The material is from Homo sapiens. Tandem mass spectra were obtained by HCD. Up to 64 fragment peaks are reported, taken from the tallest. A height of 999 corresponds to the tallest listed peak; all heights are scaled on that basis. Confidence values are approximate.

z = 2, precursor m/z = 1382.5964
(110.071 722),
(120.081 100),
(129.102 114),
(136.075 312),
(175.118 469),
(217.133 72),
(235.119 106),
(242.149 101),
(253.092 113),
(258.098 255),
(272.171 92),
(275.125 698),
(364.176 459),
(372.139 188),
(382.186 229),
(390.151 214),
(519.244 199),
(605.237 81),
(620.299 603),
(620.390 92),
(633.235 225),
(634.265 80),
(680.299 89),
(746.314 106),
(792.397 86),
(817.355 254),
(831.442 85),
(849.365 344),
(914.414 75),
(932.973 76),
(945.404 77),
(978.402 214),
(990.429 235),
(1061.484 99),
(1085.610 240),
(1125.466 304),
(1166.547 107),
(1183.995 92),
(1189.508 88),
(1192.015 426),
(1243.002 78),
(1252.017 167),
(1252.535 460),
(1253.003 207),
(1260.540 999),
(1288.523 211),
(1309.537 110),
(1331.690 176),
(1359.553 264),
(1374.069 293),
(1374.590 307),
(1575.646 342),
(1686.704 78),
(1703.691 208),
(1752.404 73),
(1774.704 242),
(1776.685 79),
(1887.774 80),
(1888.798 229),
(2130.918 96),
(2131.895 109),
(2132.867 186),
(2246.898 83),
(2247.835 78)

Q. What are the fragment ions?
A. 110.07 is H immonium, 120.08 is F immonium, 136.08 is Y immonium, 175.12 is y1, 217.13 is a2, 235.12 is internal-PH, 253.09 is internal-HD, 275.13 is internal-HH, 364.18 is b3-18, 382.19 is b3, 390.15 is internal-HHD, 519.24 is b4, 620.30 is y4, 634.27 is b5, 849.37 is y6, 978.40 is y7, 990.43 is b8, 1061.48 is b9, 1125.47 is y8, 1192.02 is y19^2+, 1252.02 is y20-17^2+, 1260.54 is y20^2+, 1288.52 is y9, 1359.55 is y10, 1374.07 is precursor-17^2+, 1575.65 is y12, 1686.70 is y13-17, 1703.69 is y13, 2130.92 is y17

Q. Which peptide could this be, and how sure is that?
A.
1. FPHHDNELAQSEAYFENDC(+57.02)WVR: 0.99

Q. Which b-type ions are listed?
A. b3, b4, b5, b8 and b9.

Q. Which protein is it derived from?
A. Cysteine--tRNA ligase, cytoplasmic (CARS1, P49589), residues 371 to 392.

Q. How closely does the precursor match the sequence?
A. A theoretical m/z of 1382.5959 puts the error at +0.4 ppm.

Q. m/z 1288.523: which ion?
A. The peak at m/z 1288.523 is y9: the last 9 residues (YFENDCWVR), charge 1+.